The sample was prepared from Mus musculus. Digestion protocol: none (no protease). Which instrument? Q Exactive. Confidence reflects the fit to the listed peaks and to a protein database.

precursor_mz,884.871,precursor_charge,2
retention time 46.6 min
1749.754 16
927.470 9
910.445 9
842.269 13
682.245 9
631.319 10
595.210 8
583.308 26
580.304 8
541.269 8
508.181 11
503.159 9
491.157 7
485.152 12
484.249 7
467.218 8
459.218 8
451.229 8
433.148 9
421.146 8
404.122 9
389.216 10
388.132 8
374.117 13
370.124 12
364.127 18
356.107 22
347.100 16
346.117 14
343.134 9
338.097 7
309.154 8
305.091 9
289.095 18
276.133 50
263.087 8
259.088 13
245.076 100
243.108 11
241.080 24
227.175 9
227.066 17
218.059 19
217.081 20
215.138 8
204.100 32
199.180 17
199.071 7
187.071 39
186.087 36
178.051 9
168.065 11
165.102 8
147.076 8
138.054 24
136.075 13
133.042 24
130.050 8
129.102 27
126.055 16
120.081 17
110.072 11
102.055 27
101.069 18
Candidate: LIGNQASGWC[Carbamidomethyl]SSSGC[Carbamidomethyl]QG
Estimated probability: 99%
Competing matches: n/a
Mods: carbamidomethylation on C10 and carbamidomethylation on C15 | Chemical formula: C70H109N23O27S2 | Explained intensity: 31% | Bond coverage: 8 of 16 | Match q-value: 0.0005 | Source protein: Gastricsin (Pgc, Q9D7R7) | Location: 261-277 | Observed mass: 1767.727 Da | Order not fixed by the main ion series: G3-W9, Q16-G17
Interpreted peaks: 187.071 = y2-NH3, 186.087 = y2-H2O, 204.100 = y2, 133.042 = immonium C(cam), 364.127 = y3, 199.180 = a2, 347.100 = y3-NH3, 346.117 = y3-H2O, 842.269 = y8, 508.181 = y5, 433.148 = int(SGC[Carbamidomethyl]Q), 227.175 = b2, 404.122 = y4-NH3, 927.470 = b9, 305.091 = int(SGC[Carbamidomethyl]), 682.245 = y7, 910.445 = b9-NH3, 595.210 = y6, 421.146 = y4, 580.304 = b6-NH3, 491.157 = y5-NH3